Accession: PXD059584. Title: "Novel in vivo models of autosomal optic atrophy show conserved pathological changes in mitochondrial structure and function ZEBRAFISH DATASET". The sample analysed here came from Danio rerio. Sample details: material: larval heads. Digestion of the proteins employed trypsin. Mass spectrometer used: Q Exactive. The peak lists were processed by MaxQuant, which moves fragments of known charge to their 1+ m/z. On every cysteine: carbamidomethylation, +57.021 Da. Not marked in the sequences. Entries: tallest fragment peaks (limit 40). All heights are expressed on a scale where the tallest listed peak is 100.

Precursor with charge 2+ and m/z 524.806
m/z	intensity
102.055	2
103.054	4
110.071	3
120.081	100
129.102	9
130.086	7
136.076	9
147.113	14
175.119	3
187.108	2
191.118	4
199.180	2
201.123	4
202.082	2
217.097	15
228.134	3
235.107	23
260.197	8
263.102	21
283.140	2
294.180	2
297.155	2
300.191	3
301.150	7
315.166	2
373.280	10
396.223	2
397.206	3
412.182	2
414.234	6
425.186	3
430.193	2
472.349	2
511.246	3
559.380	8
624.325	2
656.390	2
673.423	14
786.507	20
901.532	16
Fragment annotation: immonium F 120.081; a2 235.107; b2 263.102; y7 786.507; y8 901.532; y6 673.423; y1 147.113; y3 373.280; y1-H2O 129.102; y5 559.380; y2 260.197; internal-NSV 301.150; y1-NH3 130.086; internal-LNSV 414.234; internal-SVL 300.191; internal-LN 228.134; internal-LNS 315.166; internal-SV 187.108; internal-LNS-H2O 297.155; y4 472.349; internal-DLNS 430.193; internal-NS 202.082; internal-NSV-H2O 283.140
Candidate sequences:
- FDLNSVLLK (99%)
PTMs: none
Elemental formula: C49H81N11O14
Calculated mass: 1047.5964 Da
Backbone bonds with an ion: 8 of 8
Measured neutral mass: 1047.597 Da